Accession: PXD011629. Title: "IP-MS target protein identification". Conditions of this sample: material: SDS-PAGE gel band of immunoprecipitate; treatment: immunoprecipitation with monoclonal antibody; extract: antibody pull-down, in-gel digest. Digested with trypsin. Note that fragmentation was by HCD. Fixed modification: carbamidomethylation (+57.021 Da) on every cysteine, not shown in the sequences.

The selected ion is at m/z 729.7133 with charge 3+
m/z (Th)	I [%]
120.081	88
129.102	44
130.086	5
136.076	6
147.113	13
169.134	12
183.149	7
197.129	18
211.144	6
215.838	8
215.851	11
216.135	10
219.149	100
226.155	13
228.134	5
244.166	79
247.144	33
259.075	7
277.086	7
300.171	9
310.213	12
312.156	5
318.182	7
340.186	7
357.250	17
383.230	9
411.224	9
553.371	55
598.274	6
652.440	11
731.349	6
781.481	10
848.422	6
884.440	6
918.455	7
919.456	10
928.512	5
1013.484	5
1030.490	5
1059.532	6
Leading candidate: FVASKPLEEEEM[Oxidation]EVPVLPK 0.99
Calculated monoisotopic mass: 2186.1181 Da | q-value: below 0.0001 | Protein: Nuclear pore complex protein Nup153 (NUP153, P49790) | Position in protein: 456-474 | Order taken from the database: F1-V2, S4-E11, P15-V16
Marked peaks: 147.113 [y1], 244.166 [y2], 357.250 [y3], 553.371 [y5], 652.440 [y6], 781.481 [y7], 928.512 [y8], 247.144 [b2], 318.182 [b3], 129.102 [y1-18], 130.086 [y1-17], 226.155 [y2-18], 300.171 [b3-18], 219.149 [a2], 169.134 [VP-28 internal], 183.149 [PL-28 internal], 197.129 [VP internal], 211.144 [PL internal], 216.135 [SK internal], 259.075 [EM[Oxidation]-18 internal], 277.086 [EM[Oxidation] internal], 310.213 [PVL internal], 340.186 [PLE internal], 598.274 [PLEEE internal], 120.081 [imm(F)]